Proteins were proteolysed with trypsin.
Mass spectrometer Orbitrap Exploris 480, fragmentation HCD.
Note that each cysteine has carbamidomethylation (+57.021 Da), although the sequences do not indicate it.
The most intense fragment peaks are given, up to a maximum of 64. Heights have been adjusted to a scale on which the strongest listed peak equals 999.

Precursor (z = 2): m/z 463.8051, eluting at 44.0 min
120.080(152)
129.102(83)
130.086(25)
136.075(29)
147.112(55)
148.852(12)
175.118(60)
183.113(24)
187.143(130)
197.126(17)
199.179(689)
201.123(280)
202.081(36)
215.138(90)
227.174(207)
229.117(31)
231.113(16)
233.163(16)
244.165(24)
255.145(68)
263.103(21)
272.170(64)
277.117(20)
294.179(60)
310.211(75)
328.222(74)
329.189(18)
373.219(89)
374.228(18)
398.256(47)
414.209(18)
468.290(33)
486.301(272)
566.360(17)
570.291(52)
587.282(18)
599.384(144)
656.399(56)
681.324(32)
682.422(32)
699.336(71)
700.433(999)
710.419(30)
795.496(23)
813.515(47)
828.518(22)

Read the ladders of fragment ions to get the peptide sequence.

The 2+ precursor ion, m/z 463.8051, has neutral mass 925.596 Da.

With water plus a proton (19.018) as the starting point, the y ladder from the C-terminus reads:
y1 175.118: +156.100 = R
y2 272.170: +97.052 = P
y3 373.219: +101.049 = T
y4 486.301: +113.082 = L/I
y5 599.384: +113.083 = L/I
y6 700.433: +101.049 = T
y7 813.515: +113.082 = L/I
From the end of the y ladder to the whole peptide (MH+): 113.09 = L/I

b fragments, read from the N-terminus, starting with one proton (1.007):
b2 227.174: +226.167 = a gap consistent with L/I + L/I
b3 328.222: +101.048 = T

The peptide comes out as LITLLTPR, calculated mass 925.596 Da. The mass differences alone cannot distinguish L from I.

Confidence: 0.99
Explained peaks:
175.118  y1
272.170  y2
373.219  y3
486.301  y4
599.384  y5
700.433  y6
813.515  y7
227.174  b2
328.222  b3
255.145  y2-NH3
468.290  y4-H2O
682.422  y6-H2O
398.256  y7-H2O++
310.211  b3-H2O
199.179  a2
187.143  internal-IT-CO
197.126  internal-IT-H2O
215.138  internal-IT